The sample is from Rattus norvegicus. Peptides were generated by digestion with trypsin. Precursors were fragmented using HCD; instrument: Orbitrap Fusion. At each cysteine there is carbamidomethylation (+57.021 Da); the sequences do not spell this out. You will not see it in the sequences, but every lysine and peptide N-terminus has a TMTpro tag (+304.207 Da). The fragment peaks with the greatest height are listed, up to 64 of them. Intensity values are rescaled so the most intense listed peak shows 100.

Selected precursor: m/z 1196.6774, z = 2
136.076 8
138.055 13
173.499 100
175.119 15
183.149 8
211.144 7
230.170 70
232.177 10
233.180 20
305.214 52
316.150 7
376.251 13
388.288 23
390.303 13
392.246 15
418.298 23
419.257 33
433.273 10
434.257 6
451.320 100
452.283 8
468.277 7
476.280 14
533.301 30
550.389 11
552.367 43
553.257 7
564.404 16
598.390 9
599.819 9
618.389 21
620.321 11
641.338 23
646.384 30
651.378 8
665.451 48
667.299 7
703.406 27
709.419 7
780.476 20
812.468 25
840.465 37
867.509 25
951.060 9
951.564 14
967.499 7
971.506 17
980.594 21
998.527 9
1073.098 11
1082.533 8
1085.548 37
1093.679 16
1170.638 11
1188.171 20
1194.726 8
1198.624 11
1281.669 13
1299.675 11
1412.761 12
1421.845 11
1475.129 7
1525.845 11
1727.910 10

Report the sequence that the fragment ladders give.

The neutral mass of the precursor (m/z 1196.6774, 2+) is 2391.340 Da.

y ladder (C-terminus first), start = water + proton (19.018):
y1 451.320: +432.302 = K(+304.21)
y2 552.367: +101.047 = T
y3 665.451: +113.084 = L/I
y4 780.476: +115.025 = D
y5 867.509: +87.033 = S
y6 980.594: +113.085 = L/I
y7 1093.679: +113.085 = L/I
y8 1194.726: +101.047 = T
y10 1421.845: +227.119 = a gap that fits A + R, or L/I + N, or Q + V (order open)
Step from the last y ion to MH+: 970.50 = a gap, left open

From the N-terminus, the b series, with one proton (1.007) as its origin:
b1 419.257: +418.250 = N with the terminal +304.21
b2 476.280: +57.023 = G
b3 533.301: +57.021 = G
b4 646.384: +113.083 = L/I
b5 703.406: +57.022 = G
b6 840.465: +137.059 = H
b7 971.506: +131.041 = M
b8 1085.548: +114.042 = N
b9 1198.624: +113.076 = L/I
b10 1299.675: +101.051 = T
b11 1412.761: +113.086 = L/I
b12 1525.845: +113.084 = L/I
b14 1727.910: +202.065 = a gap that fits A + M, or D + S (order open)
MH+ minus water minus the last b ion: 646.43 = a gap, left open

NGGLGHMNITLLSDLTK, calculated mass 2391.344 Da, is the peptide that was matched. The masses do not tell L from I, so that choice is not read from the ladders.

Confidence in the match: 99%
Marked peaks: 305.214 -> tag ion; 316.150 -> internal-LSD; 419.257 -> b1; 451.320 -> y1; 476.280 -> b2; 533.301 -> b3; 552.367 -> y2; 599.819 -> b9(2+); 618.389 -> a4; 641.338 -> b10-H2O(2+); 646.384 -> b4; 665.451 -> y3; 703.406 -> b5; 780.476 -> y4; 812.468 -> a6; 840.465 -> b6; 867.509 -> y5; 971.506 -> b7; 980.594 -> y6; 1085.548 -> b8; 1093.679 -> y7; 1170.638 -> a9; 1188.171 -> parent-NH3(2+); 1194.726 -> y8; 1198.624 -> b9; 1281.669 -> b10-H2O; 1299.675 -> b10; 1412.761 -> b11; 1421.845 -> y10; 1525.845 -> b12; 1727.910 -> b14